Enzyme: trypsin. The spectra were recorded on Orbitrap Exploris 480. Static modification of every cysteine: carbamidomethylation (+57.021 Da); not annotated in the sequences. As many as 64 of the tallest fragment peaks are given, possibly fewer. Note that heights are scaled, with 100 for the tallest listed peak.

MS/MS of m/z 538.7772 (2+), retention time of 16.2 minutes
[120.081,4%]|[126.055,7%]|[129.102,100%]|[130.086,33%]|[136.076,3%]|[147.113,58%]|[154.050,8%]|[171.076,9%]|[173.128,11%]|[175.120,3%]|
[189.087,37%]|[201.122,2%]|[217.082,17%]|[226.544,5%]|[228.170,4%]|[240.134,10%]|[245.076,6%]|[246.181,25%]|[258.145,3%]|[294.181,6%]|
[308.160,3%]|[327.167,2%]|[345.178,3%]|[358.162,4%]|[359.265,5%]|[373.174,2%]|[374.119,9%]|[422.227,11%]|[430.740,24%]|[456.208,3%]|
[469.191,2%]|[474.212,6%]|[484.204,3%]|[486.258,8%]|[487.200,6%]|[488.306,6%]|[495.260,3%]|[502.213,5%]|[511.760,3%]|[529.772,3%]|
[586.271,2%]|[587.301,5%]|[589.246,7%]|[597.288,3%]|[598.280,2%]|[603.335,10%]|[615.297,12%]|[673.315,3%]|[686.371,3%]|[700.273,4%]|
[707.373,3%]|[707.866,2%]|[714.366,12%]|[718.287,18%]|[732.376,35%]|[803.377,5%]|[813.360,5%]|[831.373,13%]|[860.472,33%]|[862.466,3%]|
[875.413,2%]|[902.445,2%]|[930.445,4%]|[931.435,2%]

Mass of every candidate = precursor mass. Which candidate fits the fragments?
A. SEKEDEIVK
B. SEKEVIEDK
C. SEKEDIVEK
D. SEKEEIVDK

A

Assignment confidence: almost certain
Peaks accounted for:
147.113,y1
246.181,y2
359.265,y3
488.306,y4
603.335,y5
732.376,y6
860.472,y7
430.740,y7++
495.260,y8++
217.082,b2
345.178,b3
589.246,b5
718.287,b6
831.373,b7
930.445,b8
129.102,y1-H2O
130.086,y1-NH3
228.170,y2-H2O
714.366,y6-H2O
422.227,y7-NH3++
486.258,y8-H2O++
327.167,b3-H2O
456.208,b4-H2O
700.273,b6-H2O
813.360,b7-H2O
189.087,a2
803.377,a7
902.445,a8
529.772,prec-H2O++
240.134,internal EK-H2O
245.076,internal ED
258.145,internal EK
358.162,internal DEI
373.174,internal KED
374.119,internal EDE
487.200,internal EDEI
502.213,internal EKED